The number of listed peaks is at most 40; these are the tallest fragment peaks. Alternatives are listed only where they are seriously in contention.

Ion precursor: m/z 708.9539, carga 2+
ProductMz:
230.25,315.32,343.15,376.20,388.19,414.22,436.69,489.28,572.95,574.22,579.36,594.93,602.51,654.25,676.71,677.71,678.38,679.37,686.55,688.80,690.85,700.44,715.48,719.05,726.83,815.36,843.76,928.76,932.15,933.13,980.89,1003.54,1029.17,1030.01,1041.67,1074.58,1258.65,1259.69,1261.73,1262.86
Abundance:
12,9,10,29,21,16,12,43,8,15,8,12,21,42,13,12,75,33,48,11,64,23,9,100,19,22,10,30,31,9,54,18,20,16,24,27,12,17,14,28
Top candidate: (+229.16)-LAC(+57.02)QLILK(+229.16)
Probability correct: 0.99
PTMs: a TMT 6/10/11-plex tag on the N-terminus, carbamidomethylation on C3 and a TMT 6/10/11-plex tag on K8 | Chemical formula: C59[13C]8H119N13[15N]2O15S | Error: -0.5 ppm | Explained intensity: 24% | Cleavages seen: 7 of 7 | Precursor neutral mass: 1415.893 Da
Peak annotations: a1 at 315.32; b1 at 343.15; y1 at 376.20; b2 at 414.22; y2 at 489.28; b3 at 574.22; y3 at 602.51; y4 at 715.48; b5 at 815.36; y6 at 1003.54; b7 at 1041.67; y7 at 1074.58

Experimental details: Derived from Saccharomyces cerevisiae. Fragment m/z values are accurate only to about 0.5.